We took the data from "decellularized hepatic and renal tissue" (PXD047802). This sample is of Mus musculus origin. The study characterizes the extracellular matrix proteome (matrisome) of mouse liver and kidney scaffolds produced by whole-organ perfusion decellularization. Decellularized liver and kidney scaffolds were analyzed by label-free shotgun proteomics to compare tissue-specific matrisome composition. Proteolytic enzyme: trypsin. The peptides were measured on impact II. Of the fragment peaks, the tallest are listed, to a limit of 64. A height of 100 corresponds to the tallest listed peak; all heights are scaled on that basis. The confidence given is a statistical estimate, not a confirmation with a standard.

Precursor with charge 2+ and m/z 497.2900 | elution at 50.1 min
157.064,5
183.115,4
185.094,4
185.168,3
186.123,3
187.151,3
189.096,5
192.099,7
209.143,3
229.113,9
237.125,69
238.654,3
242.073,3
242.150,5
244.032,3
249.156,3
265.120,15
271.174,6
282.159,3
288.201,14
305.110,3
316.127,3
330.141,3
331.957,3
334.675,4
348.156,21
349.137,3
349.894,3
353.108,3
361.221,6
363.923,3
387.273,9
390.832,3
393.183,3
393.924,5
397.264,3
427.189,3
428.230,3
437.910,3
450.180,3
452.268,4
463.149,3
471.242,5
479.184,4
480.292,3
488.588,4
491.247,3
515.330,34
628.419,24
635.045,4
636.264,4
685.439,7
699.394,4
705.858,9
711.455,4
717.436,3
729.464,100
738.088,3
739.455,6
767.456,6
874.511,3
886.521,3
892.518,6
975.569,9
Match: TYTIQVLR [high, 99%]
Formula: C45H76N12O13
Mass error: -0.0 ppm
Share of listed intensity explained: 61%
Species: Mus musculus
Measured neutral mass: 992.565 Da
Order not shown by the fragments: L7-R8
Peaks accounted for: 237.125 = a2 | 242.150 = internal-IQ | 265.120 = b2 | 271.174 = y2-NH3 | 288.201 = y2 | 348.156 = b3-H2O | 387.273 = y3 | 515.330 = y4 | 628.419 = y5 | 711.455 = y6-H2O | 729.464 = y6 | 874.511 = y7-H2O | 892.518 = y7